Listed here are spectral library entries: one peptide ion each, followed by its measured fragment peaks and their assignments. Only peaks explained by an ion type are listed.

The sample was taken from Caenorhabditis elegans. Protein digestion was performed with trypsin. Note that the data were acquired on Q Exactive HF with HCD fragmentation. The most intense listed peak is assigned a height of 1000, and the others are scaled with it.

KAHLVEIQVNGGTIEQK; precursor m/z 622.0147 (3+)
• 846.435 1000 y8
• 732.380 517 y7
• 945.501 480 y9
• 386.205 456 y3-H2O
• 460.272 396 b8++
• 251.150 388 int. HL
• 275.173 380 y2
• 396.245 369 b7++
• 919.542 364 b8
• 129.102 363 y1-H2O
• 791.478 336 b7
• 339.703 310 b6++
• 678.393 205 b6
• 450.281 196 b4
• 549.351 180 b5
• 147.113 168 y1
• 829.415 166 y8-NH3
• 223.156 165 int. HL-CO
• 257.161 154 y2-H2O
• 404.214 146 y3
• 322.190 138 int. AHL
• 258.144 116 y2-NH3
• 242.150 112 int. IQ
• 215.140 97 int. TI
Confidence in the match: very strong

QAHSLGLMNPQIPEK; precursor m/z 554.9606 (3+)
• 373.209 1000 y3
• 129.102 796 y1-H2O
• 711.401 674 y6
• 707.385 666 b7
• 147.113 665 y1
• 130.086 422 y1-NH3
• 594.299 359 b6
• 356.205 352 y6++
• 689.374 341 b7-H2O
• 486.288 316 y4
• 577.273 183 b6-NH3
• 339.203 160 int. PQI
• 284.197 145 int. LGL
• 838.424 102 b8
• 679.393 96 a7
Confidence in the match: very strong

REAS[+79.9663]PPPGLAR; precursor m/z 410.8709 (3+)
• 513.315 1000 y5
• 426.208 291 b4-H3PO4
• 175.119 226 y1
• 523.261 215 b5-H3PO4
• 610.368 175 y6
• 86.097 172 L/I immonium
• 416.260 169 y4
• 262.134 162 b5-H3PO4++
• 305.688 50 y6++
• 310.666 48 b6-H3PO4++
• 286.150 46 b2
• 257.161 44 y5++
• 213.607 42 b4-H3PO4++
• 158.092 38 y1-NH3
Confidence in the match: very strong

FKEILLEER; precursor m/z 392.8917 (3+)
• 86.096 1000 L/I immonium
• 433.204 282 y3
• 546.290 282 y4
• 304.162 217 y2
• 120.081 194 F immonium
• 175.119 189 y1
• 84.081 177 K-NH3 immonium
• 518.300 145 b4
• 276.170 81 b2
• 631.382 79 b5
• 243.134 35 int. EI
• 415.191 31 y3-H2O
• 102.055 30 E immonium
• 158.092 29 y1-NH3
• 215.139 20 int. EI-CO
• 112.087 19 R-NH3 immonium
Confidence in the match: very strong